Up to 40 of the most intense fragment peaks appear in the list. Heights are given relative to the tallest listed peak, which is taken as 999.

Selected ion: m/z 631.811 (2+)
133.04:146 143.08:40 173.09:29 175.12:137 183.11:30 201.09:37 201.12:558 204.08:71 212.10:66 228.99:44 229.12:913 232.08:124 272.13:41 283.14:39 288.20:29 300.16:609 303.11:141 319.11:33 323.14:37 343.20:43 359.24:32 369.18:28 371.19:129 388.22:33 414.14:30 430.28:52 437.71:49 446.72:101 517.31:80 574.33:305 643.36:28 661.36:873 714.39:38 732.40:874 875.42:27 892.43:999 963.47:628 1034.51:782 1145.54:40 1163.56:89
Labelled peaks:
- y1+ +R, 175.12
- y2+ +L, 288.20
- y3+ +A, 359.24
- y4+ +A, 430.28
- y5+ +S, 517.31
- y6+ +G, 574.33
- y7+ +S, 661.36
- y8+ +A, 732.40
- y9+ +C(+57.02), 892.43
- y9++, 446.72
- y10+ +A, 963.47
- y11+ +A, 1034.51
- y12+ +E, 1163.56
- b2+ +VE, 229.12
- b3+ +A, 300.16
- b4+ +A, 371.19
- y8-H2O+, 714.39
- y9-H2O++, 437.71
- y12-H2O+, 1145.54
- a2+, 201.12
- a4+, 343.20
- int. AA, 143.08
- int. EA-CO, 173.09
- int. EA, 201.09
- int. AC(+57.02)-CO, 204.08
- int. AC(+57.02), 232.08
- int. EAA, 272.13
- int. AAC(+57.02), 303.11
- int. C(+57.02)AS, 319.11
- imm C(cam), 133.04
Interpretation: VEAAC(+57.02)ASGSAALR
How sure: 99%
Next best: none
Chemical formula: C50H87N17O19S; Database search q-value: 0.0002; Measured neutral mass: 1261.607 Da; Order not shown by the fragments: none

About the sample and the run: Experimental condition: organism: Metallosphaera javensis; material: whole cells; treatment: none (host monoculture). Protein cleavage by trypsin. The fragmentation method was HCD, and the measurements were made on Orbitrap Exploris 480.